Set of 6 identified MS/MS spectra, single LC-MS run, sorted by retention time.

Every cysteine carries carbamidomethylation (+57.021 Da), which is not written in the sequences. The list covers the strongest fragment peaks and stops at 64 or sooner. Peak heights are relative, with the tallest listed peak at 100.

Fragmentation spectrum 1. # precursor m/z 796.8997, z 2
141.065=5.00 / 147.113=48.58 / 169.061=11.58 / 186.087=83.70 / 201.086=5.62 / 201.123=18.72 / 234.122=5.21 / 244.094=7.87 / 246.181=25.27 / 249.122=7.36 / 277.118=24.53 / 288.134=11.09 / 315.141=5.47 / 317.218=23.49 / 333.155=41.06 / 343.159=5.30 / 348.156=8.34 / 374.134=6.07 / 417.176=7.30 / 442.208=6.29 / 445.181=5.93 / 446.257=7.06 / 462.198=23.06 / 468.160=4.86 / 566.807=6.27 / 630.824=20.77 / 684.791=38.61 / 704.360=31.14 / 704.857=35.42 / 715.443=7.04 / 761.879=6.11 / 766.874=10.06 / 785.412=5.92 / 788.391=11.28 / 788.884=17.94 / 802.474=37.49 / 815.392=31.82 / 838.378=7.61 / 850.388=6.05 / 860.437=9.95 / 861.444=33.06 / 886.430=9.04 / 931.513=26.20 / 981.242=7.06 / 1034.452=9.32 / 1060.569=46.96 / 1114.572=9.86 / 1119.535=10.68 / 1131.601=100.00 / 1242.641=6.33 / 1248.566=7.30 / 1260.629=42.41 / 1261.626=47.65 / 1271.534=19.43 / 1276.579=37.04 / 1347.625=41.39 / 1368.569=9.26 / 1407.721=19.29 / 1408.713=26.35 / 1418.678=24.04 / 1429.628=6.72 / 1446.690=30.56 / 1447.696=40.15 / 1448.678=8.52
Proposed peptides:
#1 ANFEAEESRLEAVK: confident
Protein: Uncharacterized protein (B9G79_05810, A0A1Z3N6P8)
Peaks accounted for: y_1 at 147.113, b_2-NH3 at 169.061, b_2 at 186.087, int. EA at 201.086, y_2 at 246.181, int. FE-CO at 249.122, int. FE at 277.118, b_3-H2O at 315.141, y_3 at 317.218, b_3 at 333.155, int. FEA at 348.156, y_4 at 446.257, b_4 at 462.198, y_11 2+ at 630.824, y_12 2+ at 704.360, y_12 2+ iso1 at 704.857, y_6 at 715.443, p-NH3 2+ at 788.391, y_7 at 802.474, y_8 at 931.513, b_9 at 1034.452, y_9 at 1060.569, y_10-NH3 at 1114.572, y_10 at 1131.601, y_11-H2O at 1242.641, y_11 at 1260.629, y_11 iso1 at 1261.626, b_11 at 1276.579, b_12 at 1347.625, y_12 at 1407.721, y_12 iso1 at 1408.713, b_13 at 1446.690, b_13 iso1 at 1447.696

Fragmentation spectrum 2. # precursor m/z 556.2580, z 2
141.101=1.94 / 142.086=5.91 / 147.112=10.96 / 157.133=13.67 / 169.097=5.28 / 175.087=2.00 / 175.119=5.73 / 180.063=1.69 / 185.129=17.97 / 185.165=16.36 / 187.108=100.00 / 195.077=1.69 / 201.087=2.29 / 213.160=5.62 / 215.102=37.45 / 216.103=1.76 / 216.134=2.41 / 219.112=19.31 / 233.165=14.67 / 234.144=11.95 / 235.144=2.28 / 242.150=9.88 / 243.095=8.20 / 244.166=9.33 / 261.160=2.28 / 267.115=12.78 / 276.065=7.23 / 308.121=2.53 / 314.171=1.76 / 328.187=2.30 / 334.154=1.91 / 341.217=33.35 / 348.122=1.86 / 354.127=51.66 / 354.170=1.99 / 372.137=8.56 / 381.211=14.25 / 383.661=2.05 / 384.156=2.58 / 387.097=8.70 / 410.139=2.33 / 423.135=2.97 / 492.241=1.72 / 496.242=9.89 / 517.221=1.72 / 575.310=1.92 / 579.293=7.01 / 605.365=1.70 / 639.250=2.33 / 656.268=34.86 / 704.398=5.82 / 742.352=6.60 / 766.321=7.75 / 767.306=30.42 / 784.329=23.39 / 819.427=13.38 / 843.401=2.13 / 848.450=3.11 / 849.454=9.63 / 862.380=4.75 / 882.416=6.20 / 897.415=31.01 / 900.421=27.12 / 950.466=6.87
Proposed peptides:
#1 DVLQCDFSK: confident
Protein: Transferase (B9G79_03580, A0A1Z3N5F8)
Peaks accounted for: y_1 at 147.112, int. VL-CO at 185.165, a_2 at 187.108, int. VL at 213.160, b_2 at 215.102, y_2-H2O at 216.134, y_2 at 234.144, int. LQ at 242.150, int. CD at 276.065, b_3 at 328.187, int. VLQ at 341.217, y_3 at 381.211, y_6-H2O 2+ at 383.661, y_6-NH3 2+ at 384.156, int. CDF at 423.135, y_4 at 496.242, y_5-NH3 at 639.250, y_5 at 656.268, y_6-H2O at 766.321, y_6-NH3 at 767.306, y_6 at 784.329, y_7 at 897.415

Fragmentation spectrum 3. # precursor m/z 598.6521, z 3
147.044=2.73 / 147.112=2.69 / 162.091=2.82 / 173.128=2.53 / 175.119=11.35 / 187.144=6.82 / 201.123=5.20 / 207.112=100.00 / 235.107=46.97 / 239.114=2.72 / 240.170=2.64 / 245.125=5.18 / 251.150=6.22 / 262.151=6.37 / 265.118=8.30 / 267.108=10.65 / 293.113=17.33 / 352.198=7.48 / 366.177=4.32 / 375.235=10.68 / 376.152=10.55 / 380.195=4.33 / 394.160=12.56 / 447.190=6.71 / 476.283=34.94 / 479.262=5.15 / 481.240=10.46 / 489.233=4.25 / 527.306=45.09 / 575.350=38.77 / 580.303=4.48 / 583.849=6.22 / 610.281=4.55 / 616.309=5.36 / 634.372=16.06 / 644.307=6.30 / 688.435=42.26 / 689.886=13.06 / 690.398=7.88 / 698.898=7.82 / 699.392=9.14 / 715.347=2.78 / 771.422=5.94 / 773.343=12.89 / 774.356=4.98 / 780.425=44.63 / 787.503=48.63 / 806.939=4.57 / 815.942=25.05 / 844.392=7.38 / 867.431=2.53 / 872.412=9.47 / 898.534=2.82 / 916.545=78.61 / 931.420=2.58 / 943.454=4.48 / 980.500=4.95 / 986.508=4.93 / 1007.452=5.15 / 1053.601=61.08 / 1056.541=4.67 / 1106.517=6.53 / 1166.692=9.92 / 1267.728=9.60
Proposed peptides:
#1 YAYETLHEVLVTLSR: confident
Protein: Isoleucine--tRNA ligase (ileS, Q6MKX0)
Peaks accounted for: int. VT-CO at 173.128, y_1 at 175.119, int. VT at 201.123, a_2 at 207.112, b_2 at 235.107, int. HE-CO at 239.114, y_2-NH3 at 245.125, int. LH at 251.150, y_2 at 262.151, int. YE-CO at 265.118, int. HE at 267.108, int. YE at 293.113, int. TLH at 352.198, int. HEV at 366.177, y_3 at 375.235, int. YET-H2O at 376.152, int. LHE at 380.195, int. YET at 394.160, y_4 at 476.283, int. LHEV at 479.262, int. ETLH at 481.240, y_9 2+ at 527.306, y_5 at 575.350, y_10 2+ at 583.849, y_11 2+ at 634.372, y_6 at 688.435, y_12-H2O 2+ at 689.886, y_12 2+ at 698.898, y_13-H2O 2+ at 771.422, y_13 2+ at 780.425, y_7 at 787.503, y_14-H2O 2+ at 806.939, y_14 2+ at 815.942, y_8-H2O at 898.534, y_8 at 916.545, b_8 at 1007.452, y_9 at 1053.601, b_9 at 1106.517, y_10 at 1166.692, y_11 at 1267.728

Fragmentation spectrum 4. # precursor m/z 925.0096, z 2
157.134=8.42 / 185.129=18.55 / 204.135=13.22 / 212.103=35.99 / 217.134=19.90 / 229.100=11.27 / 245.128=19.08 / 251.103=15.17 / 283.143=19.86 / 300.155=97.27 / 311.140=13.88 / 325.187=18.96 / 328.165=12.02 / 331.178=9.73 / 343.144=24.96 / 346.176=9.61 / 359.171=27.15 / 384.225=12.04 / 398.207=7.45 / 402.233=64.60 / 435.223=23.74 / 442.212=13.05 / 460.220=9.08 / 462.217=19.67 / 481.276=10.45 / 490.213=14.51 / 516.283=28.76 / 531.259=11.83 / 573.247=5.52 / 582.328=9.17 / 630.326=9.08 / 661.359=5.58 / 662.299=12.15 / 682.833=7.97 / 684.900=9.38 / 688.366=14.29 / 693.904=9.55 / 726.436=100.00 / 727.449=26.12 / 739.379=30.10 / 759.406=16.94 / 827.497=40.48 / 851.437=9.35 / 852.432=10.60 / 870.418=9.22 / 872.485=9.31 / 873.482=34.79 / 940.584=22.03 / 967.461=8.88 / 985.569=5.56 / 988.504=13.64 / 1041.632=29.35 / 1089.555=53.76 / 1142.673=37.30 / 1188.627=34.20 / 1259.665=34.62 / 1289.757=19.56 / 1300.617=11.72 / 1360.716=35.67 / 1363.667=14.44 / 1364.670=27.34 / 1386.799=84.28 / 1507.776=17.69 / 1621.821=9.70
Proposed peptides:
#1 IADYPFTTLTPNLGVVK: confident
Protein: GTPase Obg (obg, Q6MGS5)
Peaks accounted for: a_2 at 157.134, b_2 at 185.129, b_3 at 300.155, int. PNL at 325.187, int. PFT-H2O at 328.165, int. PFT at 346.176, int. NLGV at 384.225, int. PNLGV at 481.276, int. PFTTLT at 661.359, y_13-H2O 2+ at 684.900, y_13 2+ at 693.904, y_8 at 827.497, y_9 at 940.584, y_10 at 1041.632, y_11 at 1142.673, y_12 at 1289.757, y_13 at 1386.799

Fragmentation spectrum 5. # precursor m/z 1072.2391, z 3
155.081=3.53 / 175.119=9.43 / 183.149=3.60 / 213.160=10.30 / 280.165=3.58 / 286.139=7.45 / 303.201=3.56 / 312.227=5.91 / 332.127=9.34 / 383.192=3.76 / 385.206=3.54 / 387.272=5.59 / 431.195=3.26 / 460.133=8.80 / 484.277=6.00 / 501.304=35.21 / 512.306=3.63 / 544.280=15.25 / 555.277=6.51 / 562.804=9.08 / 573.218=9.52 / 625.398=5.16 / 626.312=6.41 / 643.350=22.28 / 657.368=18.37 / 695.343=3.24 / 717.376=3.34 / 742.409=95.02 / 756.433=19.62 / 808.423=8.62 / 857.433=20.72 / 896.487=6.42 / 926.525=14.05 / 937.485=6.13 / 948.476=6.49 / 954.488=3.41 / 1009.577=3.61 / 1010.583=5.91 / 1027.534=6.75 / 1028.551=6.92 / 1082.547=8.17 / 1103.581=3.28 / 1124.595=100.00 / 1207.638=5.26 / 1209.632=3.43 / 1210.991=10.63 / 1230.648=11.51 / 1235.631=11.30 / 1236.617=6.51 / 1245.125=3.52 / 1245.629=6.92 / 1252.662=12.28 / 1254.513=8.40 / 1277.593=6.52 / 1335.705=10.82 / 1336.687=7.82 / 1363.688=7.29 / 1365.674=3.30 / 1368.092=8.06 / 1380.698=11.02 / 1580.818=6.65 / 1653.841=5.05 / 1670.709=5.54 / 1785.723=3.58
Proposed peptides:
#1 VLVMEALPGVPLSQEASLQQPGIDPEEVIR: probable
Protein: Gene product involved in ubiquinone production (aarF, Q6MQN8)
Peaks accounted for: int. PG at 155.081, y_1 at 175.119, b_2 at 213.160, int. GID at 286.139, b_3 at 312.227, int. MEA at 332.127, int. PGID at 383.192, y_3 at 387.272, int. VMEA at 431.195, int. PLSQE at 555.277, y_10 2+ at 562.804, int. PLSQEA at 626.312, b_6 at 643.350, y_6 at 742.409, b_7 at 756.433, y_7 at 857.433, b_10 at 1009.577, y_9 at 1027.534, y_20 2+ at 1103.581, y_10 at 1124.595, y_11-NH3 at 1235.631, y_11 at 1252.662, y_12-NH3 at 1363.688, y_12 at 1380.698, y_14 at 1580.818

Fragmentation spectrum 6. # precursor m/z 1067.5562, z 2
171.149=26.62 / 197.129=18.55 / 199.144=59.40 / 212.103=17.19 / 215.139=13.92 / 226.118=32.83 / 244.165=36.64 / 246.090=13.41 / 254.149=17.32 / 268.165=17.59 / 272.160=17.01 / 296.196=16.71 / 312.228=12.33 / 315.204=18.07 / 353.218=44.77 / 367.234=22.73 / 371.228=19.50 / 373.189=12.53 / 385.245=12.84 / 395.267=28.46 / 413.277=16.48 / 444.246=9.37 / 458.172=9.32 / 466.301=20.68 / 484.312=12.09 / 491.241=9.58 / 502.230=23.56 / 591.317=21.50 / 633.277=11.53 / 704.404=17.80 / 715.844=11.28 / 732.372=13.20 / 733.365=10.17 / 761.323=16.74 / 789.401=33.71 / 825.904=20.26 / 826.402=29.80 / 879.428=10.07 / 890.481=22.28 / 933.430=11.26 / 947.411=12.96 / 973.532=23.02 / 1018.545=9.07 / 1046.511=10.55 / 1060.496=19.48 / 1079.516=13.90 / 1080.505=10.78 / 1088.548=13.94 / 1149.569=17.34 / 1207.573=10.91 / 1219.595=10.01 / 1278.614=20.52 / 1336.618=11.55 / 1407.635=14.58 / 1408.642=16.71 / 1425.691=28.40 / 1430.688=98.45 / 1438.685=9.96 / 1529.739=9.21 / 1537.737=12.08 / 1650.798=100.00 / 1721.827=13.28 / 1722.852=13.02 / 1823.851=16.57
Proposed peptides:
#1 VVITAPQFEMQWLFEAPK: confident
Protein: Lipoprotein (B9G79_17185, A0A1Z3NCJ1)
Peaks accounted for: a_2 at 171.149, int. IT-H2O at 197.129, b_2 at 199.144, int. IT at 215.139, int. PQ at 226.118, y_2 at 244.165, b_3 at 312.228, y_3 at 315.204, int. PQF at 373.189, int. VITA at 385.245, b_4-H2O at 395.267, b_4 at 413.277, y_4 at 444.246, b_5-H2O at 466.301, b_5 at 484.312, int. PQFE at 502.230, y_5 at 591.317, y_6 at 704.404, y_13 2+ at 825.904, y_13 2+ iso1 at 826.402, y_7 at 890.481, y_8 at 1018.545, y_9 at 1149.569, y_10 at 1278.614, y_11-NH3 at 1408.642, y_11 at 1425.691, b_12 at 1430.688, y_13 at 1650.798, y_14 at 1721.827
Likely also present: SM(+15.99)NSLGTMLTGAYTEVVPNMDALGQLGMQR, 3+, precursor 1067.84. Ions: y_4 at 491.241, y_7 at 789.401, y_10 at 1088.548, y_11 at 1219.595

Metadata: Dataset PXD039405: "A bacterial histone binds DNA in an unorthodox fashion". Proteolysis: trypsin. Fragmentation was done with HCD.